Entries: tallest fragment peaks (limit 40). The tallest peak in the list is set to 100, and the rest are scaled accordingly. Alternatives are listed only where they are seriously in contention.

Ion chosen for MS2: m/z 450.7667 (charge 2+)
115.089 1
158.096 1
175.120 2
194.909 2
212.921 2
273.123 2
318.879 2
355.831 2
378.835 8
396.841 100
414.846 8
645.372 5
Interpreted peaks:
m/z 175.120: y1
m/z 645.372: y6
m/z 115.089: a2
Sequences that fit:
- AAISNAVVR (probable, 90%)
Formula: C38H69N13O12
Theoretical neutral mass: 899.5189 Da
Intensity explained: 6%
Bonds covered: 2 of 8
Source protein: Betaine/ectoine transporter LcoP (lcoP, Q8NN75)

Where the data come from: The material is from Corynebacterium glutamicum ATCC 13032. Sample details: strain: ATCC 13032; genotype: wild type; material: cells; medium: glucose minimal medium; time: late exponential phase; treatment: regular iron; dose: 36 µM iron. Digested with trypsin. The instrument in this experiment was TripleTOF 6600.